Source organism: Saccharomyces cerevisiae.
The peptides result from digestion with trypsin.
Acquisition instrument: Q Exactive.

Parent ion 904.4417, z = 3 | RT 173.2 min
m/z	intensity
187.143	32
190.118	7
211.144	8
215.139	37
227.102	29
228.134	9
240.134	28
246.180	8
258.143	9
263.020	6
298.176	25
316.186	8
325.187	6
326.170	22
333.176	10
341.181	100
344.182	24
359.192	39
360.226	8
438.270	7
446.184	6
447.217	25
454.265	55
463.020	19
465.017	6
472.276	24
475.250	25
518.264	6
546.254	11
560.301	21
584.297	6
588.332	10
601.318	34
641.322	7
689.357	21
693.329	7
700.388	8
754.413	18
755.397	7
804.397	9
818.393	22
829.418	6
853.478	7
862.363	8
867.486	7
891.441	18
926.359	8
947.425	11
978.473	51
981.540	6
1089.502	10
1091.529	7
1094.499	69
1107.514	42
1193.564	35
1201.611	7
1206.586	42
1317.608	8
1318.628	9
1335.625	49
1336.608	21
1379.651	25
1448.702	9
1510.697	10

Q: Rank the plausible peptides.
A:
1. GYPEVFAPIVQMWVFEEEINGEK | 99%

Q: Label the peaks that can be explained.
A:
258.143,y2-H2O
326.170,internal PEV
333.176,y3
438.270,internal PIVQ
446.184,internal QMW
447.217,y4
546.254,b5
560.301,y5
689.357,y6
693.329,b6
818.393,y7
947.425,y8
1094.499,y9
1193.564,y10
1201.611,b11
1318.628,y22-H2O^2
1379.651,y11
1510.697,y12